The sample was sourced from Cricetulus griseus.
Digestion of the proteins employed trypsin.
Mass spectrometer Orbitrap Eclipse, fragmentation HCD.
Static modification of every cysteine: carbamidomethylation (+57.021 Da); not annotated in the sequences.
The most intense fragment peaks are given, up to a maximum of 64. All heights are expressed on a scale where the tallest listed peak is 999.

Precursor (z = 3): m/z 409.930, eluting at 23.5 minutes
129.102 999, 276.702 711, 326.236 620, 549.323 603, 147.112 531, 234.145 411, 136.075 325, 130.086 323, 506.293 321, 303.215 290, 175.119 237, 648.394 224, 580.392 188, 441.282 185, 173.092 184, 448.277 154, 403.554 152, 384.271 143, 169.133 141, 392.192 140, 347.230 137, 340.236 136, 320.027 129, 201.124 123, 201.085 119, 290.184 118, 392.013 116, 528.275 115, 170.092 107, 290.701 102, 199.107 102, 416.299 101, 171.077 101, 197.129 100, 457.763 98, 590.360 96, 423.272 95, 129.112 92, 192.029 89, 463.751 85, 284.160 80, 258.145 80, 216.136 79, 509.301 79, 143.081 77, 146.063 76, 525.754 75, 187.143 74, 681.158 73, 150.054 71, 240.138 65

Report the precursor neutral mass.
Neutral mass: 1226.768 Da; formula: (m/z − 1.00728) × 3.

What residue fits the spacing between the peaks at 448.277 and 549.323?
Spacing 101.046 -> threonine (T), residue mass 101.048.

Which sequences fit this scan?
- VRKPVVTTISK (0.99)

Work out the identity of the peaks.
y1-H2O (129.102); y1-NH3 (130.086); y1 (147.112); y2-H2O (216.136); y2 (234.145); b5^2+ (290.701); b6^2+ (340.236); y3 (347.230); b3 (384.271); b8^2+ (441.282); y4 (448.277); y5 (549.323); b5 (580.392); y6 (648.394)

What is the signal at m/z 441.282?
m/z 441.282: b8^2+, the first 8 residues (VRKPVVTT), charge 2+.

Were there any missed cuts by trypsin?
No cut occurred after R2, so the count is 1.

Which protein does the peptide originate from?
Cystine/glutamate transporter (H671_1g3489, A0A098KXA9), residues 2 to 12; number of other genes with the same peptide: 2.

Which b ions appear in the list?
b3, b5, b6 and b8.